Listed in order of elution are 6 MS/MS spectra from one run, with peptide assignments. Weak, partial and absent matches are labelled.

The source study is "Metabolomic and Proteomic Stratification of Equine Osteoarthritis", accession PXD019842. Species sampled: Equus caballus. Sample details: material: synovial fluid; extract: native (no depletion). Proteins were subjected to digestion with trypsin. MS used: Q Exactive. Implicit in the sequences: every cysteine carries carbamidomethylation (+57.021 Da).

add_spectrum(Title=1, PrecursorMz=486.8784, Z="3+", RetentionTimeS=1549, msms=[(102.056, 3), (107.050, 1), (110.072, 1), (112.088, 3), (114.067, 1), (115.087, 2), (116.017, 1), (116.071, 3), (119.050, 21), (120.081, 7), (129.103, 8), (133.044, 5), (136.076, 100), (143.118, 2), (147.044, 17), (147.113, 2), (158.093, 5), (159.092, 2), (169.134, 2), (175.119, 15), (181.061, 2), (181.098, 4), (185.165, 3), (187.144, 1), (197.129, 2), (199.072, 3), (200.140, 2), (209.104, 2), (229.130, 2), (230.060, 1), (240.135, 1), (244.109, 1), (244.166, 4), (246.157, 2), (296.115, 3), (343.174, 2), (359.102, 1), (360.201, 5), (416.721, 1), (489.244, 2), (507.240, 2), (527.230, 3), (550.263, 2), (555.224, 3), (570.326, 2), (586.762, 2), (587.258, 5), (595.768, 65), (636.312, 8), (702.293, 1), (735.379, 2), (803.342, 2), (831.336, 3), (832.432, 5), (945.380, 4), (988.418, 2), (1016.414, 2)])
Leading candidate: not identified
Neutral mass: 1457.613 Da

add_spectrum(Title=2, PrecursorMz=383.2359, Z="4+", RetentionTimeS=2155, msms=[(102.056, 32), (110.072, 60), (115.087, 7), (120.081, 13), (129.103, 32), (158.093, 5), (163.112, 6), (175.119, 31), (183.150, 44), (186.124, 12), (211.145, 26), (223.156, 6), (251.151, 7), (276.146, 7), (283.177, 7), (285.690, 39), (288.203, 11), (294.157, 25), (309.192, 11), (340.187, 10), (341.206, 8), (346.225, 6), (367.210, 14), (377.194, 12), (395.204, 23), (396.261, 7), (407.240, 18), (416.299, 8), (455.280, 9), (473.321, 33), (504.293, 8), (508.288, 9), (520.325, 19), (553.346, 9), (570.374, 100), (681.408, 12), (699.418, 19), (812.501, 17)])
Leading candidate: TGVHILPLEPGKLR, 0.99
Calculated mass: 1528.9089 Da | Precursor error: +3.6 ppm | Intensity explained: 85% | Protein's organism: Equus caballus | Neutral mass: 1528.914 Da | Residues the ladder does not order: T1-H4
Ion assignments: 102.06 [immonium E] | 110.07 [immonium H] | 158.09 [y1-NH3] | 175.12 [y1] | 183.15 [internal LP-CO] | 186.12 [internal GK] | 211.15 [internal LP] | 223.16 [internal HI-CO] | 251.15 [internal HI] | 283.18 [internal PGK] | 285.69 [y5²⁺] | 288.20 [y2] | 294.16 [internal GVH] | 340.19 [internal PLE] | 341.21 [y6-H2O²⁺] | 367.21 [a4] | 377.19 [b4-H2O] | 395.20 [b4] | 396.26 [internal PGKL] | 407.24 [internal GVHI] | 416.30 [y3] | 455.28 [y8²⁺] | 473.32 [y4] | 508.29 [b5] | 553.35 [y5-NH3] | 570.37 [y5] | 681.41 [y6-H2O] | 699.42 [y6] | 812.50 [y7]

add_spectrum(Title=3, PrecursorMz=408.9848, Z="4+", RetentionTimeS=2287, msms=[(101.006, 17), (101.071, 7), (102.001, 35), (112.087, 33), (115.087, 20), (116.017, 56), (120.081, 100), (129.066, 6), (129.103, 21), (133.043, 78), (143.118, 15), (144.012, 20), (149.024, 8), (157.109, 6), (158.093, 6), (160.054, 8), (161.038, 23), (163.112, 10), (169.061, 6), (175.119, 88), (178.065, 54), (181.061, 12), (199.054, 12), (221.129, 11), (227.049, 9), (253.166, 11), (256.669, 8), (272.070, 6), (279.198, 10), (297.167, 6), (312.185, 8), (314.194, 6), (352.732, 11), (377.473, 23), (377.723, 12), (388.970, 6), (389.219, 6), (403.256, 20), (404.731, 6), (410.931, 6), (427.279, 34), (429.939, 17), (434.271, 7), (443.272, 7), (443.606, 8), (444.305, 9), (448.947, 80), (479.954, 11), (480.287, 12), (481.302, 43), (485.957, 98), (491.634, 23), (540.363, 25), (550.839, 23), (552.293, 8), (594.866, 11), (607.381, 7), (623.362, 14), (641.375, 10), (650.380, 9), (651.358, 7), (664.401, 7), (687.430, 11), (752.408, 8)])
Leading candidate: CQGGLRGVTFLLRR, 0.99
Calculated mass: 1631.9042 Da | Precursor error: +3.6 ppm | Intensity explained: 51% | Protein's organism: Equus caballus | Neutral mass: 1631.910 Da | Residues the ladder does not order: L5-R6, G7-V8, L12-R13
Ion assignments: 101.07 [immonium Q] | 112.09 [immonium R-NH3] | 120.08 [immonium F] | 133.04 [a1] | 157.11 [y1-H2O] | 158.09 [y1-NH3] | 175.12 [y1] | 272.07 [b2-NH3] | 279.20 [y4²⁺] | 314.19 [y2-NH3] | 352.73 [y5²⁺] | 403.26 [y6²⁺] | 404.73 [p-NH3⁴⁺] | 410.93 [y10³⁺] | 427.28 [y3-NH3] | 429.94 [y11³⁺] | 444.31 [y3] | 448.95 [y12³⁺] | 481.30 [y8²⁺] | 491.63 [y13³⁺] | 540.36 [y4-NH3] | 550.84 [y9-NH3²⁺] | 607.38 [y10-NH3²⁺] | 664.40 [y12-NH3²⁺] | 687.43 [y5-NH3]

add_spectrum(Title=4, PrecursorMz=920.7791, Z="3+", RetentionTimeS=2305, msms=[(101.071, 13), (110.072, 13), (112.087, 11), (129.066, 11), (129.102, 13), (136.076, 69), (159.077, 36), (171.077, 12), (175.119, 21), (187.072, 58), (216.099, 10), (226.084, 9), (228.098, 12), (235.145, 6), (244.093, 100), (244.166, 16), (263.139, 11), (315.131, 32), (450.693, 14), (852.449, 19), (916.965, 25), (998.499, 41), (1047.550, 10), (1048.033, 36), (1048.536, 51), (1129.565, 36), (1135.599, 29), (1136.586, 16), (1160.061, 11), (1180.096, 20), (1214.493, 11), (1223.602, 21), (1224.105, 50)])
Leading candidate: DAGASTYVYEFQHRPSFSSVMRPK, 0.90
Calculated mass: 2759.3126 Da | Precursor error: +1.0 ppm | Intensity explained: 87% | Protein's organism: Equus caballus | Neutral mass: 2759.315 Da | Residues the ladder does not order: D1-A2, F11-R14, P15-R22, P23-K24
Ion assignments: 101.07 [immonium Q] | 110.07 [immonium H] | 112.09 [immonium R-NH3] | 129.07 [internal AG] | 129.10 [y1-H2O] | 136.08 [immonium Y] | 159.08 [a2] | 187.07 [b2] | 216.10 [a3] | 226.08 [b3-H2O] | 235.15 [internal YV-CO] | 244.09 [b3] | 244.17 [y2] | 263.14 [internal YV] | 315.13 [b4] | 852.45 [y14²⁺] | 916.97 [y15²⁺] | 998.50 [y16²⁺] | 1048.03 [y17²⁺] | 1048.54 [y17²⁺ M+1] | 1129.57 [y18²⁺] | 1135.60 [y10] | 1180.10 [y19²⁺] | 1223.60 [y20²⁺] | 1224.11 [y20²⁺ M+1]

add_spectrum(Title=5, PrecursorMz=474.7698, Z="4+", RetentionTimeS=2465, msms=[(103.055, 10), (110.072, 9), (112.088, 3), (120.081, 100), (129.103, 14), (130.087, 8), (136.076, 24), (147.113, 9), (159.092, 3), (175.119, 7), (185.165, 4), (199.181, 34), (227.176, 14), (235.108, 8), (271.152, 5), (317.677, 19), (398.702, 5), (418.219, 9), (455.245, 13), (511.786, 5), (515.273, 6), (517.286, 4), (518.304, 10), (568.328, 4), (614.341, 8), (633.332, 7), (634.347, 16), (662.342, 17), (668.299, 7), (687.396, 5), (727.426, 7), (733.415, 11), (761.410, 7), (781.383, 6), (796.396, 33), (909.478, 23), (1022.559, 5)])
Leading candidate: FNRPFVLIIYDRNTK, 0.99
Calculated mass: 1895.0418 Da | Precursor error: +4.4 ppm | Intensity explained: 80% | Neutral mass: 1895.050 Da | Residues the ladder does not order: F1-R3, R12-T14
Ion assignments: 112.09 [immonium R-NH3] | 120.08 [immonium F] | 129.10 [y1-H2O] | 130.09 [y1-NH3] | 136.08 [immonium Y] | 147.11 [y1] | 199.18 [internal LI-CO] | 227.18 [internal LI] | 271.15 [internal NR] | 398.70 [y6²⁺] | 418.22 [b3] | 455.25 [y7²⁺] | 511.79 [y8²⁺] | 515.27 [b4] | 518.30 [y4] | 568.33 [y9²⁺] | 633.33 [y5] | 634.35 [a5] | 662.34 [b5] | 733.42 [a6] | 761.41 [b6] | 796.40 [y6] | 909.48 [y7] | 1022.56 [y8]

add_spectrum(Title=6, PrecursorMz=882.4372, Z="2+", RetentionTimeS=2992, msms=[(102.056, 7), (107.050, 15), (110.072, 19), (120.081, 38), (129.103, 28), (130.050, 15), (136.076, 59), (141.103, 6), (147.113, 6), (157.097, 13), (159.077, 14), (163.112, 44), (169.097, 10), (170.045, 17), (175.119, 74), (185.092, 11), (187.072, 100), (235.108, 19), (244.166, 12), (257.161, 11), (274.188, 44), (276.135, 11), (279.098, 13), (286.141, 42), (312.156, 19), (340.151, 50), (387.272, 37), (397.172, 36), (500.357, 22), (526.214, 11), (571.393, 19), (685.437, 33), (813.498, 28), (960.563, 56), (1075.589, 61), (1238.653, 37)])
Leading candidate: unknown
Neutral mass: 1762.860 Da